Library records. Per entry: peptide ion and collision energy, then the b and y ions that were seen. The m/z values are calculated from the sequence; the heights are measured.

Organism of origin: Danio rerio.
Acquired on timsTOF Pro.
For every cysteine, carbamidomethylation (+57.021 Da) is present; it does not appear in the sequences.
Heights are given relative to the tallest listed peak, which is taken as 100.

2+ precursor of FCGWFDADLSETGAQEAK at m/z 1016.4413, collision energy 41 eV
308.106	24 = b2
347.193	14 = y3
365.128	74 = b3
475.251	63 = y4
546.288	24 = y5
551.207	100 = b4
603.310	47 = y6
698.276	10 = b5
704.357	14 = y7
813.302	32 = b6
833.400	31 = y8
884.340	9 = b7
920.432	38 = y9
999.367	80 = b8
1033.516	11 = y10
1112.451	59 = b9
1148.543	19 = y11
1199.483	26 = b10
1219.580	18 = y12
1328.525	10 = b11
1334.607	23 = y13
1481.675	22 = y14

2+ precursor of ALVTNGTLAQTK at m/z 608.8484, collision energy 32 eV
284.197	25 = b3
376.219	62 = y3
385.245	39 = b4
447.256	10 = y4
499.287	5 = b5
556.309	21 = b6
560.340	46 = y5
657.357	18 = b7
661.388	37 = y6
718.409	100 = y7
770.441	5 = b8
832.452	78 = y8
841.478	12 = b9
933.500	40 = y9
1032.568	25 = y10

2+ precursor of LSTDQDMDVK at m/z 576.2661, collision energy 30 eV
201.123	15 = b2
246.181	42 = y2
361.208	34 = y3
417.198	26 = b4
492.249	75 = y4
545.257	18 = b5
607.276	28 = y5
660.284	31 = b6
735.334	41 = y6
791.324	12 = b7
850.361	61 = y7
906.351	11 = b8
951.409	100 = y8
1038.441	23 = y9

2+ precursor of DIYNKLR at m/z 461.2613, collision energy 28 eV
229.118	4 = b2
288.203	6 = y2
392.182	7 = b3
416.298	12 = y3
506.225	4 = b4
530.341	58 = y4
693.404	100 = y5
747.404	4 = b6
806.488	2 = y6

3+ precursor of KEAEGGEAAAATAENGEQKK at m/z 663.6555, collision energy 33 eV
351.159	24 = b7^2
352.190	42 = y6^2
386.677	30 = b8^2
403.266	14 = y3
416.712	45 = y7^2
422.196	62 = b9^2
452.230	37 = y8^2
457.714	35 = b10^2
458.225	20 = b4
493.233	100 = b11^2
502.754	38 = y9^2
515.246	16 = b5
532.309	31 = y4
538.273	32 = y10^2
572.267	47 = b6
573.791	32 = y11^2
589.330	18 = y5
609.310	29 = y12^2
644.828	15 = y13^2
701.310	55 = b7
703.373	55 = y6
737.860	25 = y15^2
772.347	69 = b8
830.892	30 = y17^2
832.416	88 = y7
843.384	32 = b9
866.411	36 = y18^2
903.453	22 = y8
914.421	7 = b10
921.927	43 = b19^2
930.932	26 = y19^2
985.458	25 = b11
1004.501	17 = y9
1075.538	64 = y10
1086.506	17 = b12
1146.575	7 = y11

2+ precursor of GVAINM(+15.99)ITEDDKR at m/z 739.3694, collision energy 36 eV
228.134	24 = b3
303.214	100 = y2
341.218	37 = b4
418.241	62 = y3
455.261	29 = b5
533.268	66 = y4
602.297	9 = b6
662.310	93 = y5
763.358	56 = y6
816.428	19 = b8
876.442	53 = y7
1023.478	18 = y8
1060.498	36 = b10
1137.521	12 = y9
1175.525	8 = b11
1321.642	20 = y11

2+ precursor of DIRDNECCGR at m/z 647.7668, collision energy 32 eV
385.219	100 = b3
500.246	32 = b4
552.202	22 = y4
614.289	90 = b5
681.244	90 = y5
743.332	61 = b6
795.287	56 = y6
903.362	46 = b7
910.314	22 = y7
1063.393	56 = b8

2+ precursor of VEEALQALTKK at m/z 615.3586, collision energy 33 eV
229.118	45 = b2
275.208	41 = y2
358.161	96 = b3
376.255	100 = y3
429.198	31 = b4
489.340	37 = y4
542.282	48 = b5
560.377	42 = y5
670.341	55 = b6
688.435	60 = y6
741.378	26 = b7
801.519	51 = y7
854.462	41 = b8
872.556	48 = y8
1001.599	82 = y9
1130.642	8 = y10